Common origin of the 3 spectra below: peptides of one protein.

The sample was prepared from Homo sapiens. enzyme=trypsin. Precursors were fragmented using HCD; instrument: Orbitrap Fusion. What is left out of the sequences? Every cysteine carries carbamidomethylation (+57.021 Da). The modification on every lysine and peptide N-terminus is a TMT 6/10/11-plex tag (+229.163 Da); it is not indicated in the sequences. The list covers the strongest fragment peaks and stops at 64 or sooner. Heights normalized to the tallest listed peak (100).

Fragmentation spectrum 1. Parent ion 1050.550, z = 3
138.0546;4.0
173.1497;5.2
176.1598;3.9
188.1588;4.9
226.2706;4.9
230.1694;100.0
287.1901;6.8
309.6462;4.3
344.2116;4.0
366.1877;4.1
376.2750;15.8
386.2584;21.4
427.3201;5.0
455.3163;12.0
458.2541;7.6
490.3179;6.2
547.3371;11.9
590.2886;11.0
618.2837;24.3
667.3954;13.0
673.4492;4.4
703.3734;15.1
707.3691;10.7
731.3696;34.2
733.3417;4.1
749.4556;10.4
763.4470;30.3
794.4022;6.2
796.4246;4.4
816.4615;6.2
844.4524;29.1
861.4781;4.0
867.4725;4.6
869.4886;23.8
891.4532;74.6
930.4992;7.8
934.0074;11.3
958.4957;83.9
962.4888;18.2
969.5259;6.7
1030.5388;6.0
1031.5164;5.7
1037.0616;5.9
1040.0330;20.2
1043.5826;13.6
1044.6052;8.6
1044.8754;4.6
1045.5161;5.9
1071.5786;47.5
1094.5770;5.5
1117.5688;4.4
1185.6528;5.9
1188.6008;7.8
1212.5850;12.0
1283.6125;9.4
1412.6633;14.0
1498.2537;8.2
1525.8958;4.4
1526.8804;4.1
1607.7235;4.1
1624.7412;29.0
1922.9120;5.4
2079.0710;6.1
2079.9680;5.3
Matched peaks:
230.1694	intact tag
287.1901	b1
344.2116	b2
376.2750	y1
427.3201	internal PK-CO
455.3163	internal PK
458.2541	b3
490.3179	y2
547.3371	y3
590.2886	a4
618.2837	b4
667.3954	internal PKPD
703.3734	a5
707.3691	y4
731.3696	b5
763.4470	b10^2
794.4022	y5
816.4615	a6
844.4524	b6
867.4725	internal PKPDEA
869.4886	b12^2
891.4532	y6
930.4992	a7
934.0074	b13^2
958.4957	b7
962.4888	y7
969.5259	b14^2
1031.5164	y8-H2O
1040.0330	y15^2
1043.5826	a8
1044.8754	precursor-NH3^3
1071.5786	b8
1094.5770	b16^2
1212.5850	y9
1283.6125	y10
1412.6633	y11
1525.8958	b10
1607.7235	y13-NH3
1624.7412	y13
Proposed peptide: GGNCLLNIPKPDEAYSAPSCGNK - 0.99

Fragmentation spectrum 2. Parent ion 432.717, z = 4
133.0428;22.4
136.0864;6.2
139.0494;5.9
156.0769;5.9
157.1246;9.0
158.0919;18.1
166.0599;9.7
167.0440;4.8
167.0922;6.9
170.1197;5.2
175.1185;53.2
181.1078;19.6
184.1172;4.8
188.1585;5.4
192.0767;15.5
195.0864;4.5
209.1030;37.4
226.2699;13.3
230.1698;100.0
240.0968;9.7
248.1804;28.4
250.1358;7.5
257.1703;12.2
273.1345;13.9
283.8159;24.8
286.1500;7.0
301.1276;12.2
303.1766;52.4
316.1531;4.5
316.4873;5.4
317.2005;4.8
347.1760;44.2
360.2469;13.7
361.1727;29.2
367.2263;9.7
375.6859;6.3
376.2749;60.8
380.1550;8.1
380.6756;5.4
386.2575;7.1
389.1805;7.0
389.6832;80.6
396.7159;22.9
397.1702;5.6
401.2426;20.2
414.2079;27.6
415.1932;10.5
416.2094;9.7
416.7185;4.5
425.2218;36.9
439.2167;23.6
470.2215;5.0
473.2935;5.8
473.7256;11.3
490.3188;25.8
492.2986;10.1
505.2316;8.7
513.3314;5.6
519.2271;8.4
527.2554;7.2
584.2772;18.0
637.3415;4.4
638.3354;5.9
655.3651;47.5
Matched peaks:
133.0428	immonium C(cam)
230.1698	intact tag
361.1727	b4^2
376.2749	y1
380.6756	b5-H2O^2
389.6832	b5^2
439.2167	b6^2
473.2935	y2-NH3
490.3188	y2
519.2271	b7^2
527.2554	b2
584.2772	b3
Proposed peptide: CHGHGVCNSNK - 0.98

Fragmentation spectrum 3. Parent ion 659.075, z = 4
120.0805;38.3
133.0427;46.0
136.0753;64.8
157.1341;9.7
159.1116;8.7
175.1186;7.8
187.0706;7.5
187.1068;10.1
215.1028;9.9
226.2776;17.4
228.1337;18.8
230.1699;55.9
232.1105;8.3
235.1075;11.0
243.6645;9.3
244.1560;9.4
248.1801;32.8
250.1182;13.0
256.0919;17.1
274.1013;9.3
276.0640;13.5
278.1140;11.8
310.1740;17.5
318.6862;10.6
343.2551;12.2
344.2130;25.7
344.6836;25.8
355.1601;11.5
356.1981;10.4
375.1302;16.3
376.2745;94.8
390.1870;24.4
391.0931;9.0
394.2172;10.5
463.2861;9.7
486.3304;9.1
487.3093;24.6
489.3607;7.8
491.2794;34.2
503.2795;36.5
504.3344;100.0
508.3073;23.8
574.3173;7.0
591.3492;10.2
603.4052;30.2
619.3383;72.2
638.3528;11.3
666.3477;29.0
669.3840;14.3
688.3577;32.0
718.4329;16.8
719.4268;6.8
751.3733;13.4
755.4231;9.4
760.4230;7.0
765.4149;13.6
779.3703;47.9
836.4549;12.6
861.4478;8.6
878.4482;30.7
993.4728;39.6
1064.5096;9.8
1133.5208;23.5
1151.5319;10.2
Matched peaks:
120.0805	immonium F
133.0427	immonium C(cam)
136.0753	immonium Y
159.1116	internal SV-CO
187.0706	internal DA
187.1068	internal SV
215.1028	internal VD
228.1337	internal LN
230.1699	intact tag
244.1560	y2-NH3^2
250.1182	internal NY-CO
256.0919	internal DAS-H2O
274.1013	internal DAS
276.0640	internal DC
278.1140	internal NY
344.2130	b1
375.1302	internal CVD
376.2745	y1
391.0931	internal DCD
463.2861	a2
487.3093	y2-NH3
491.2794	b2
504.3344	y2
591.3492	a3
603.4052	y3
619.3383	b3
718.4329	y4
751.3733	a4
779.3703	b4
861.4478	y5-NH3
878.4482	b5
993.4728	b6
1064.5096	b7
1133.5208	b8-H2O
1151.5319	b8
Proposed peptide: NFQCVDASVLNYDCDVQK - 0.99

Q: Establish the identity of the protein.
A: Disintegrin and metalloproteinase domain-containing protein 9 (ADAM9, Q13443).

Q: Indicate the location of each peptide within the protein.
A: GGNCLLNIPKPDEAYSAPSCGNK (398-420), NFQCVDASVLNYDCDVQK (631-648), CHGHGVCNSNK (650-660).

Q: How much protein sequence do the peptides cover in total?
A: 52 of 819 amino acid residues (6%).